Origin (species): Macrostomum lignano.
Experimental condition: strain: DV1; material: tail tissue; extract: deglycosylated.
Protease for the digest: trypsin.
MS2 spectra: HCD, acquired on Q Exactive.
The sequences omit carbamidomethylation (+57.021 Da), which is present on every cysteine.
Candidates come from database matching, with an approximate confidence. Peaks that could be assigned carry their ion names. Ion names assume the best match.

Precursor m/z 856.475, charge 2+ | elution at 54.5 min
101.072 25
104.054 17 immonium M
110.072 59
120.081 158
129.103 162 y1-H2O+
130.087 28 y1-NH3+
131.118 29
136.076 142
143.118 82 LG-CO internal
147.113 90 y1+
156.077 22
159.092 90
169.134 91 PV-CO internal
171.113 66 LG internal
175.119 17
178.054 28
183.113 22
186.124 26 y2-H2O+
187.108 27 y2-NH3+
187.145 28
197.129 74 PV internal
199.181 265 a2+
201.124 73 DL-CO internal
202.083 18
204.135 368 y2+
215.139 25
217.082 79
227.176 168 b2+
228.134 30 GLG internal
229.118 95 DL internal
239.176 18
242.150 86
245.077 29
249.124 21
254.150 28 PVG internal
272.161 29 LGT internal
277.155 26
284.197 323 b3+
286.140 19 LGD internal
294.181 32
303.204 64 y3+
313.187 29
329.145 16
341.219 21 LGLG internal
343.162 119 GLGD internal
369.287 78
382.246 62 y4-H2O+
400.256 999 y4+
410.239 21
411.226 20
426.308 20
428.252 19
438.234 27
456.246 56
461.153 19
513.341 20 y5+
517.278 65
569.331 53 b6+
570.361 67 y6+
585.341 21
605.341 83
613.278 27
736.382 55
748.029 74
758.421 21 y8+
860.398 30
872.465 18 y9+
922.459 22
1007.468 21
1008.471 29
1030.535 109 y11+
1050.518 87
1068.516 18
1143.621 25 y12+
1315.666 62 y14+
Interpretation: ILGLGDLGTNGMGIPVGK
Confidence: 0.99
Also possible: none
Modifications: none
Formula: C75H130N20O23S
Theoretical neutral mass: 1710.9338 Da
Matched intensity: 67%